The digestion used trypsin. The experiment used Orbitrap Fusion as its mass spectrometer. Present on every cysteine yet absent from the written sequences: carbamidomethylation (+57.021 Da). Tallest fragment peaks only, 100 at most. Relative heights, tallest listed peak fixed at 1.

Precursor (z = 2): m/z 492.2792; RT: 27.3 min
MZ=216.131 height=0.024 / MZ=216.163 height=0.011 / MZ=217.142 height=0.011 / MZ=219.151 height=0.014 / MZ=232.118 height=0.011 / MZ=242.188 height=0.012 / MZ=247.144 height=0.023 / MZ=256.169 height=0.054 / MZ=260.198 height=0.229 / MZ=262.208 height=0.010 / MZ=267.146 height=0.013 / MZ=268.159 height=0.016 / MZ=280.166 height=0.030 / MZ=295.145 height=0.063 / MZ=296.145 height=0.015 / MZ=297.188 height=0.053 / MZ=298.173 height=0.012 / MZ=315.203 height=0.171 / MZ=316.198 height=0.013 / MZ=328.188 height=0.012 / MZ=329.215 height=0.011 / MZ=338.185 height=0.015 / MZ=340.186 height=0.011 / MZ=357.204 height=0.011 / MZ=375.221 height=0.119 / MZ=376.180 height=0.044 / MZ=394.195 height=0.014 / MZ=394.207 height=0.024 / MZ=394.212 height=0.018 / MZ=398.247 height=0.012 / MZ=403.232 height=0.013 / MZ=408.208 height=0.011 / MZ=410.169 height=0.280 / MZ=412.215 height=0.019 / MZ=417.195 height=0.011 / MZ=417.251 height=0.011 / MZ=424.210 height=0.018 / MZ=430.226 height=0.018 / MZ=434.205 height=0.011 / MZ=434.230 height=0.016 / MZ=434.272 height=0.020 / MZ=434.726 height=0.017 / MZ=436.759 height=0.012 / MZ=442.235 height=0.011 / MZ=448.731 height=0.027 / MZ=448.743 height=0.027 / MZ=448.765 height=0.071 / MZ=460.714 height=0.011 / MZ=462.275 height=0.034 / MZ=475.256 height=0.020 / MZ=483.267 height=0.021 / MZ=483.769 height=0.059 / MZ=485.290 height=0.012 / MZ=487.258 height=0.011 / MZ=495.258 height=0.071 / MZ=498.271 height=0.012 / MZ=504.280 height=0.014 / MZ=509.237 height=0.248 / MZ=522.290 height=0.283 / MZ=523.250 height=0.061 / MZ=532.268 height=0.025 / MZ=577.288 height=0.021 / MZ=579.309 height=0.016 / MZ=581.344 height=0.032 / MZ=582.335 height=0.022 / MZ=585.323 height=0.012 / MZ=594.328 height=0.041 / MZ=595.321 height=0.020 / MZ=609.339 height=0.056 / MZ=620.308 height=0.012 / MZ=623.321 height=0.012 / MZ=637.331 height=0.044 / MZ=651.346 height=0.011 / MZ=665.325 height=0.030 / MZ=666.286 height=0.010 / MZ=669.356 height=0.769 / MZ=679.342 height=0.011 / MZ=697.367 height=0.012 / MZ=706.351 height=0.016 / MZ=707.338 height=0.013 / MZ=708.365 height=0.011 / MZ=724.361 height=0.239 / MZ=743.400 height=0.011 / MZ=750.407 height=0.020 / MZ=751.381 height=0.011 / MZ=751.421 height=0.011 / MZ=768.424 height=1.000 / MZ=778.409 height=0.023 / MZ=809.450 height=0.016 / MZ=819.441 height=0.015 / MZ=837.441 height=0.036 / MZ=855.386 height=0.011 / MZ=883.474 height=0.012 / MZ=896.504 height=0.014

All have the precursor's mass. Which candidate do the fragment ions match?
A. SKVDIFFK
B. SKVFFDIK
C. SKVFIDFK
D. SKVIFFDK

B, which is SKVFFDIK. Matches (b and y ions) = 7 for A, 12 for B, 8 for C and 6 for D.

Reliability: almost certain, 99%
Identified fragments:
- 216.131: b2
- 247.144: int. VF
- 260.198: y2
- 267.146: int. FF-CO
- 295.145: int. FF
- 297.188: b3-H2O
- 298.173: b3-NH3
- 315.203: b3
- 375.221: y3
- 394.212: int. VFF
- 410.169: int. FFD
- 434.272: a4
- 448.765: y7^2+
- 462.275: b4
- 483.267: prec-H2O^2+
- 483.769: prec-NH3^2+
- 504.280: y4-H2O
- 509.237: int. VFFD
- 522.290: y4
- 523.250: int. FFDI
- 581.344: a5
- 609.339: b5
- 651.346: y5-H2O
- 669.356: y5
- 706.351: b6-H2O
- 707.338: b6-NH3
- 724.361: b6
- 750.407: y6-H2O
- 768.424: y6
- 809.450: a7
- 819.441: b7-H2O
- 837.441: b7
- 896.504: y7